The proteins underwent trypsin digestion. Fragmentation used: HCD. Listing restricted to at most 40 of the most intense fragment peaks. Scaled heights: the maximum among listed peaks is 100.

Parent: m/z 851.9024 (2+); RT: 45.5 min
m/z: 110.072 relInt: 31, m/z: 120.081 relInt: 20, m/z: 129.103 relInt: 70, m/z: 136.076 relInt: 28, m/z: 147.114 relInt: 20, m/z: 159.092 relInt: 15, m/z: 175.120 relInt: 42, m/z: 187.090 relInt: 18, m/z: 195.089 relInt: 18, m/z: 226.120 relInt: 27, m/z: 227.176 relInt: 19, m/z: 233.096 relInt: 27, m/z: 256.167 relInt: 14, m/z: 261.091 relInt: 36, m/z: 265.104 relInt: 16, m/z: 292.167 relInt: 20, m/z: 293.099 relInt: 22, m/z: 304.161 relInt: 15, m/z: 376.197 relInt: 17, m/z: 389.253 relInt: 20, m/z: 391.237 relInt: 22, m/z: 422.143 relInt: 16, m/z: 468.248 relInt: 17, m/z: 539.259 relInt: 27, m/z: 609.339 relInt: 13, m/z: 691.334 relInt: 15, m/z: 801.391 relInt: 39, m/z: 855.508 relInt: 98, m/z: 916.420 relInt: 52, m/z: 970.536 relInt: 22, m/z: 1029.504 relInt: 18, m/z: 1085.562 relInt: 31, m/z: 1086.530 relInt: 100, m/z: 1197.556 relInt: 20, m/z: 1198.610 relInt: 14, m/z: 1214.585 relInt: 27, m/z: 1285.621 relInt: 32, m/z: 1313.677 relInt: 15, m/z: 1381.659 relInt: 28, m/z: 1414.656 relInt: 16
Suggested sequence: MEEDLDDPQQITIR (near certain)
Calculated monoisotopic mass: 1701.7880 Da
Mass error: +1.3 ppm
Explained intensity: 26%
Backbone bonds with an ion: 7 of 13
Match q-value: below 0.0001
Residues the ladder does not order: M1-E2, D4-L5, P8-I11, T12-I13
Matched peaks: 175.120 is y1 | 233.096 is a2 | 261.091 is b2 | 389.253 is y3 | 855.508 is y7 | 970.536 is y8 | 1085.562 is y9 | 1313.677 is y11